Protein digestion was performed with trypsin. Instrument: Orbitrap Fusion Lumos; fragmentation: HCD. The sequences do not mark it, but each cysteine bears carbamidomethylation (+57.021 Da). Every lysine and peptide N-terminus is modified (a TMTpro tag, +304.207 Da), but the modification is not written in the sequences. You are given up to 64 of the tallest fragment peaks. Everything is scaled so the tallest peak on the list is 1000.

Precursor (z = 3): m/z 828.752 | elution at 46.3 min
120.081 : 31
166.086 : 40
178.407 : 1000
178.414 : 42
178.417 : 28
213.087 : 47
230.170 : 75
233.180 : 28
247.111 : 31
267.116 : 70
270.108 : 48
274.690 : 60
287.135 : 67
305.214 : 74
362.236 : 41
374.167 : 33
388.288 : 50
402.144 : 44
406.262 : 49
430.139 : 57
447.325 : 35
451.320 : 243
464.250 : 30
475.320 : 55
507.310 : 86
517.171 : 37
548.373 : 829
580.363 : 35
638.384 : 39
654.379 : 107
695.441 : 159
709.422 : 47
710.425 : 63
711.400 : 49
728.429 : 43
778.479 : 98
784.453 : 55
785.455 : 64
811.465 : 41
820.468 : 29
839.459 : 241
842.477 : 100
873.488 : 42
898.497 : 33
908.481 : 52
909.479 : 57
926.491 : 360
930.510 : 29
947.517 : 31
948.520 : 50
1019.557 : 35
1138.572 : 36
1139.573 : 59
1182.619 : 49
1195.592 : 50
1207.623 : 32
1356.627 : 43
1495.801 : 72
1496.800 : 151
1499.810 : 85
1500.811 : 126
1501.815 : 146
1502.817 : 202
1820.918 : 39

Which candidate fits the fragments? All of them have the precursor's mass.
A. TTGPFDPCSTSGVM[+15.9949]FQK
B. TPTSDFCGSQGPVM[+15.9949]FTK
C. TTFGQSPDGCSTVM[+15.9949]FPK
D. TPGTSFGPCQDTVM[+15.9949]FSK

Answer C: TTFGQSPDGCSTVM[+15.9949]FPK. The counts of b and y ions that match are 4 for A, 2 for B, 13 for C and 2 for D.

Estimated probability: 99%
Labelled peaks: [(120.08, "immonium F"), (213.09, "int PD"), (247.11, "int VM[+15.9949]"), (270.11, "int PDG"), (274.69, "y2^2"), (305.21, "whole tag"), (406.26, "b1"), (430.14, "int PDGC"), (451.32, "y1"), (507.31, "b2"), (517.17, "int PDGCS"), (548.37, "y2"), (654.38, "b3"), (695.44, "y3"), (711.40, "b4"), (778.48, "y4-64"), (811.47, "a5"), (839.46, "b5"), (842.48, "y4"), (898.50, "a6"), (908.48, "b6-18"), (909.48, "b6-18+i"), (926.49, "b6"), (1138.57, "b8"), (1195.59, "b9")]